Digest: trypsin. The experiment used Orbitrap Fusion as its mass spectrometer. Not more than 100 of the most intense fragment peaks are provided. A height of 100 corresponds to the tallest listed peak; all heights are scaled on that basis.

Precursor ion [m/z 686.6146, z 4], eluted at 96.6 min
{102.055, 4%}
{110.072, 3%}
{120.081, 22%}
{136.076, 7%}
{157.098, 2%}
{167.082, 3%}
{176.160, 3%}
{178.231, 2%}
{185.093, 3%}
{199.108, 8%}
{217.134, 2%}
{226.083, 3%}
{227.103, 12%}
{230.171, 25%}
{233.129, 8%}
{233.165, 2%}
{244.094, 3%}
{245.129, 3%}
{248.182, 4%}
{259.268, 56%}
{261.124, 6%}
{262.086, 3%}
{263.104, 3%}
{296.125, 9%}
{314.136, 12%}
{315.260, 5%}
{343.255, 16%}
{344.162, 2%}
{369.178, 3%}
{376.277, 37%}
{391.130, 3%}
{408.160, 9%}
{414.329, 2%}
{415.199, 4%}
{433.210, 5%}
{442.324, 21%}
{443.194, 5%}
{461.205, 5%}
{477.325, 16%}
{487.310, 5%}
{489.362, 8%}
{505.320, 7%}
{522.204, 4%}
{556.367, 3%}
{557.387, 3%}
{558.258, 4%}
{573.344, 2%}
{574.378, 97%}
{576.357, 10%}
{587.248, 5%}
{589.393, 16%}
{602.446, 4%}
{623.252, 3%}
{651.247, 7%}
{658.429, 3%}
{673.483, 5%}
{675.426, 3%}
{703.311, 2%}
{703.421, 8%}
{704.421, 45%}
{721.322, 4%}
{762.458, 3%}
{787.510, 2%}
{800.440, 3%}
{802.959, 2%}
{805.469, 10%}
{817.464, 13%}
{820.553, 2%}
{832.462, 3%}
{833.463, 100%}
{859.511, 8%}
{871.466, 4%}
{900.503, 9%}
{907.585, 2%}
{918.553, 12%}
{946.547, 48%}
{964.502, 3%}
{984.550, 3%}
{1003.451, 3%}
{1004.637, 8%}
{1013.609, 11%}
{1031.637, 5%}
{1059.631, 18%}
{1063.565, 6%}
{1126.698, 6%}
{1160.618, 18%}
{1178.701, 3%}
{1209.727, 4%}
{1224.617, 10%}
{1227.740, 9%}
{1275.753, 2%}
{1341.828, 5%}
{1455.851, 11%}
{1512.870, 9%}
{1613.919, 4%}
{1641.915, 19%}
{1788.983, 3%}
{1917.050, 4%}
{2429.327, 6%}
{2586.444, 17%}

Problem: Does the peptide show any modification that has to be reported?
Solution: Yes, namely a TMT 6/10/11-plex tag on the N-terminus, deamidation on N4, oxidation on M14 and a TMT 6/10/11-plex tag on K19.

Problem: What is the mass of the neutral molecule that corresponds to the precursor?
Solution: Evaluating 4 × (m/z − 1.00728) gives 2742.429 Da.

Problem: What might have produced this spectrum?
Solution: [+229.1629]-LVFN[+0.9840]EILPESFPYM[+15.9949]NEPTK[+229.1629]
Match confidence: 0.99
Competing matches: none

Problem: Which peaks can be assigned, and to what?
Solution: 376.277 is y1+, 477.325 is y2+, 574.378 is y3+, 703.421 is y4+, 817.464 is y5+, 964.502 is y6+, 1224.617 is y8+, 343.255 is b1+, 442.324 is b2+, 589.393 is b3+, 704.421 is b4+, 833.463 is b5+, 946.547 is b6+, 1059.631 is b7+, 556.367 is y3-H2O+, 800.440 is y5-NH3+, 900.503 is y6-CH4SO+, 1063.565 is y7-CH4SO+, 1160.618 is y8-CH4SO+, 315.260 is a1+, 414.329 is a2+, 805.469 is a5+, 918.553 is a6+, 1031.637 is a7+, 199.108 is int PT, 217.134 is int FP-CO, 226.083 is int NE-H2O, 227.103 is int PE, 233.129 is int PY-CO, 244.094 is int NE, 245.129 is int FP, 261.124 is int PY, 262.086 is int M[+15.9949]N, 263.104 is int FN[+0.9840], 296.125 is int PES-H2O, 314.136 is int PES, 391.130 is int M[+15.9949]NE, 408.160 is int PYM[+15.9949], 461.205 is int PESF, 522.204 is int PYM[+15.9949]N, 558.258 is int PESFP, 651.247 is int PYM[+15.9949]NE, 721.322 is int PESFPY, 102.055 is immonium E, 120.081 is immonium F, 136.076 is immonium Y, 230.171 is intact tag

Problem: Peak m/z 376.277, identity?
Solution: You are looking at y1+ at m/z 376.277, which corresponds to the last residue (K), charge 1+.